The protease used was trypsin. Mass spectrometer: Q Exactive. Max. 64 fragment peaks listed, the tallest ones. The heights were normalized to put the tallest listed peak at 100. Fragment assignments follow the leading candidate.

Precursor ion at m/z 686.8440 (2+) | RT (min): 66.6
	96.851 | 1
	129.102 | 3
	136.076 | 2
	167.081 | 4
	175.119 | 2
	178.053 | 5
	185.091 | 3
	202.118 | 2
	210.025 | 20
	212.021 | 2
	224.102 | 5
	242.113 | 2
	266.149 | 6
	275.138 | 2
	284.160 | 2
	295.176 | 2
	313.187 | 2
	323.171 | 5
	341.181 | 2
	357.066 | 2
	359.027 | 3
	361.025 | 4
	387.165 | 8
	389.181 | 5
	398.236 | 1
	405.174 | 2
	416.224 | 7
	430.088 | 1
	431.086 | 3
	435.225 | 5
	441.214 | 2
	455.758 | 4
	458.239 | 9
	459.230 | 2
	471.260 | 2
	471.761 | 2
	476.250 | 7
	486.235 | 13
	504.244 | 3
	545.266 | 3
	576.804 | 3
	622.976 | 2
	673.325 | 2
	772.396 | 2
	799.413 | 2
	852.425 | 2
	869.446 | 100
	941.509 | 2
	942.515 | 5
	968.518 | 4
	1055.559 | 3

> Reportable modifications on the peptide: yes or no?
No, there is none to report.

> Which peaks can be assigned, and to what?
136.076 immonium Y, 167.081 int. PS-H2O, 175.119 y1, 185.091 int. PS, 224.102 int. GPS-H2O, 242.113 int. GPS, 266.149 int. PSV-H2O, 284.160 int. PSV, 341.181 int. GPSV, 387.165 b4-H2O, 405.174 b4, 416.224 y4, 435.225 y8^2+, 476.250 y9-NH3^2+, 486.235 b5-H2O, 504.244 b5, 545.266 y5, 576.804 y11^2+, 673.325 y6, 772.396 y7, 852.425 y8-NH3, 869.446 y8, 968.518 y9, 1055.559 y10

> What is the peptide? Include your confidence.
1. YGPSVPVQEPSGR, probability 99%